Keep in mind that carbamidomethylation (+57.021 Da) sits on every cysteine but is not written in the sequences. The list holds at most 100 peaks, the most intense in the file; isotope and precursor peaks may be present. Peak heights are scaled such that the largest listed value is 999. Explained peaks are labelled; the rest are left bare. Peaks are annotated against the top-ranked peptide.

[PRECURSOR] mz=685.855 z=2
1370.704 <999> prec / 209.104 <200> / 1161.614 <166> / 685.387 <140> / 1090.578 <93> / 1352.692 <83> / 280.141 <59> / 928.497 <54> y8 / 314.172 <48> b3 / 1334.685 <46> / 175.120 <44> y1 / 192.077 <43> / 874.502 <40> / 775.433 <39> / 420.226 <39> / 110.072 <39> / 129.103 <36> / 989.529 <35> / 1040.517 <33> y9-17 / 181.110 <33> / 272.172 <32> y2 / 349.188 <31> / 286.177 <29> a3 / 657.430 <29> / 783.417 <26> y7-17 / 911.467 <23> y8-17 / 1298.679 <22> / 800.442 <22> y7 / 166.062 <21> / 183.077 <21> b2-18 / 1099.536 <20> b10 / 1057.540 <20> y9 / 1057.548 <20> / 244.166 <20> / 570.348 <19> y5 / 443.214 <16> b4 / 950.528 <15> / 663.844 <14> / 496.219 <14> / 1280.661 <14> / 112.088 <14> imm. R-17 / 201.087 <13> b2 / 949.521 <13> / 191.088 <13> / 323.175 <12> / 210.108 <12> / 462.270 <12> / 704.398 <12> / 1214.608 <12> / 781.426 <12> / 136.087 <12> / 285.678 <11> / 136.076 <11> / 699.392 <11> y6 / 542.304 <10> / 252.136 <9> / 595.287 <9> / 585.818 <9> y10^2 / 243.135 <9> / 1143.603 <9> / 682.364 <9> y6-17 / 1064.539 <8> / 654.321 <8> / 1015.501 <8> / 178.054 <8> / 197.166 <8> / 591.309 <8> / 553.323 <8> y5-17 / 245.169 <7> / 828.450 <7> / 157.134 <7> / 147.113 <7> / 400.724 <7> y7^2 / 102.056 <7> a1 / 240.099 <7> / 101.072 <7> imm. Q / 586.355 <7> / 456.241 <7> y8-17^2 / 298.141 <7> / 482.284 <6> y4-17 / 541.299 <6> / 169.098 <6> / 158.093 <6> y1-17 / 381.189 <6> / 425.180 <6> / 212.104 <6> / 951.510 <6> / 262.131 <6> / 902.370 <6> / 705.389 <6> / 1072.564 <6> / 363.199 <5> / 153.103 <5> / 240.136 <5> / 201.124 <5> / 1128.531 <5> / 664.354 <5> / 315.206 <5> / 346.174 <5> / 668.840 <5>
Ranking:
1. (+42.01)-SAIEQTEAARPR 99%
Mods: acetylation on the N-terminus
Elemental formula: C56H95N19O21
Cleavages seen: 8 of 11
From protein: HTH-type transcriptional regulator TtgW (ttgW3, A0ABY3YYS6)
Location: 2-13
Species: Streptomyces rimosus

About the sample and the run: The sample derives from Streptomyces rimosus subsp. rimosus. The protease here was trypsin. Instrument of acquisition: Q Exactive HF. Fragment m/z values are singly charged equivalents where a charge could be assigned, and as recorded otherwise.